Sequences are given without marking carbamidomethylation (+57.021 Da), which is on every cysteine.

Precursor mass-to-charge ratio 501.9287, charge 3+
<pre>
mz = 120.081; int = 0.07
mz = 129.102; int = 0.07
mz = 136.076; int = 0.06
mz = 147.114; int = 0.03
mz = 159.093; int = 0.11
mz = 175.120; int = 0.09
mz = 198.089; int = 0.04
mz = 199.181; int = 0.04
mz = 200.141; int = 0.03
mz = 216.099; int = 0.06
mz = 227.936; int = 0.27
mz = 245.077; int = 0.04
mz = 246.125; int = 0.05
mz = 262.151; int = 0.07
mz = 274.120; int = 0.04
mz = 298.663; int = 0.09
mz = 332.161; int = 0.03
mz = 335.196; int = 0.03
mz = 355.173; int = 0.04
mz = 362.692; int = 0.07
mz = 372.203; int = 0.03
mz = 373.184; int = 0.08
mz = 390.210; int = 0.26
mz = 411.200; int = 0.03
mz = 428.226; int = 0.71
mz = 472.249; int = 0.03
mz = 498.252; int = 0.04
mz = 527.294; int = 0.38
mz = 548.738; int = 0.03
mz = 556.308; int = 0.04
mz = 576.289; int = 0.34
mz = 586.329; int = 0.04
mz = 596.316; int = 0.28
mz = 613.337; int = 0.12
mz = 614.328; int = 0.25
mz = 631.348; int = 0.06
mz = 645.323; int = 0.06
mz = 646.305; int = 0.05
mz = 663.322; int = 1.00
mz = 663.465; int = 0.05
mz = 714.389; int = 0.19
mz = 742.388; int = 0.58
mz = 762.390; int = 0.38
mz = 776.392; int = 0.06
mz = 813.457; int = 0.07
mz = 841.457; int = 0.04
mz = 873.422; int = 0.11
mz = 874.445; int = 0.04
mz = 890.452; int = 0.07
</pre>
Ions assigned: 159.093 [imm W] | 175.120 [y1+] | 198.089 [int SQ-H2O] | 216.099 [int SQ] | 246.125 [int SW-CO] | 262.151 [y2+] | 274.120 [int SW] | 298.663 [b6-H2O++] | 332.161 [y5++] | 362.692 [b7-H2O++] | 372.203 [y3-H2O+] | 373.184 [y3-NH3+] | 390.210 [y3+] | 411.200 [b4-NH3+] | 428.226 [b4+] | 527.294 [b5+] | 576.289 [y4+] | 586.329 [a6+] | 596.316 [b6-H2O+] | 614.328 [b6+] | 663.322 [y5+] | 714.389 [a7+] | 742.388 [b7+] | 762.390 [y6+] | 813.457 [a8+] | 841.457 [b8+] | 873.422 [y7-NH3+] | 890.452 [y7+]
Best hit: RGVDVSQVSWQSR
Certainty: 99%
Mods: none
Chemical formula: C63H102N22O21
Bond coverage: 9 of 12
Neutral mass: 1502.764 Da

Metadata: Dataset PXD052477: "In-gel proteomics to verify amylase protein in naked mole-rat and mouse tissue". Organisms in this study: Mus musculus and Heterocephalus glaber. Sample details: extract: in-gel tryptic digest. Enzyme: trypsin. The fragmentation method was HCD, and the measurements were made on Orbitrap Exploris 480.